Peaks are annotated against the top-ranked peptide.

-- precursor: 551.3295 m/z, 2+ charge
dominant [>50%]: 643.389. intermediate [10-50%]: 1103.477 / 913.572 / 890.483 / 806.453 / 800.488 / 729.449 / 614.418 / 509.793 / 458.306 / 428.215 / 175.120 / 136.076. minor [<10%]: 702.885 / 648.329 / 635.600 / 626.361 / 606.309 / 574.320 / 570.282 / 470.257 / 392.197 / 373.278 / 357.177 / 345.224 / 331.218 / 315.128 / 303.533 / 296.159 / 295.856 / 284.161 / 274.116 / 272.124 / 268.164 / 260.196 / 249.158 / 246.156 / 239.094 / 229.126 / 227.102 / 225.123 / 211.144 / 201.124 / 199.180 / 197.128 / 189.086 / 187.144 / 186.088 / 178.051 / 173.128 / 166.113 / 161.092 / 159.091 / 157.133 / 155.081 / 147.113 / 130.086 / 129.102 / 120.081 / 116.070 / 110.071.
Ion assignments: {"147.113": "y1 +K", "260.196": "y2 +L", "373.278": "y3 +L", "614.418": "y5 +QL", "729.449": "y6 +D", "800.488": "y7 +A", "913.572": "y8 +L", "189.086": "b2 +ST", "129.102": "y1-H2O", "130.086": "y1-NH3", "284.161": "b3-H2O", "161.092": "a2", "315.128": "internal-ADQ", "357.177": "internal-DQL", "428.215": "internal-LADQ", "470.257": "internal-DQLL"}
Interpretation: STLADQLLLK
Match probability: 99%
Precursor error: +0.3 ppm | Explained intensity: 30% | Species: Chlamydomonas reinhardtii | Neutral mass: 1100.644 Da

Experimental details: Sample from Chlamydomonas reinhardtii. Sample details: material: cells, membrane-enriched pellet; treatment: control (UV-B blocked); time: 16 h; medium: High Salt Medium. Proteolytic enzyme: trypsin. The instrument was Q Exactive HF.